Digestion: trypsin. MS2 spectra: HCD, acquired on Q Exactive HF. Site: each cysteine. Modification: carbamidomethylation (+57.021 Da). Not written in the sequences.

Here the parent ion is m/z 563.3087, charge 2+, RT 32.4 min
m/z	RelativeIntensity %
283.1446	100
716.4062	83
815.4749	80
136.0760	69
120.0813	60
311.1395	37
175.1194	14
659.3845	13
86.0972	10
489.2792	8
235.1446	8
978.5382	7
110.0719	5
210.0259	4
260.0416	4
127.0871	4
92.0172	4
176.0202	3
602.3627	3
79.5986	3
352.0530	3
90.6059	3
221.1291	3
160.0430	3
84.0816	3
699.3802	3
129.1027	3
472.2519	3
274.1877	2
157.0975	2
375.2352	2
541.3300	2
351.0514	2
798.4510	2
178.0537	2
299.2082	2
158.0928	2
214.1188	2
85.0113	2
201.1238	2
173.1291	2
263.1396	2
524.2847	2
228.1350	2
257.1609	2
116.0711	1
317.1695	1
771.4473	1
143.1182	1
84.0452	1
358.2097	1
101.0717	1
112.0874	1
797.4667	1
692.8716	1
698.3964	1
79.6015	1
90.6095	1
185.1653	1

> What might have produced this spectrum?
FYVGGINTVR
Confidence: near certain
Alternatives: none

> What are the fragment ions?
{"86.0972": "immonium L/I", "112.0874": "immonium R-17", "120.0813": "immonium F", "129.1027": "VG-28 internal", "136.0760": "immonium Y", "157.0975": "VG internal", "158.0928": "y1-17", "173.1291": "TV-28 internal", "175.1194": "y1", "201.1238": "TV internal", "214.1188": "VGG internal", "228.1350": "IN internal", "235.1446": "YV-28 internal", "257.1609": "y2-17", "263.1396": "YV internal", "274.1877": "y2", "283.1446": "a2", "311.1395": "b2", "358.2097": "y3-17", "375.2352": "y3", "472.2519": "y4-17", "489.2792": "y4", "602.3627": "y5", "659.3845": "y6", "698.3964": "y7-18", "699.3802": "y7-17", "716.4062": "y7", "797.4667": "y8-18", "798.4510": "y8-17", "815.4749": "y8", "978.5382": "y9"}

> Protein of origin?
Outer membrane protein assembly factor BamA (NITINOP_3137, A0A0S4KXM9), residues 657 to 666.

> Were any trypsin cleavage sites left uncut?
None were missed.

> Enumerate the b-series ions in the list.
b2.

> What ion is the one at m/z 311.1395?
m/z 311.1395 is identified as b2, representing the first 2 residues (FY), charge 1+.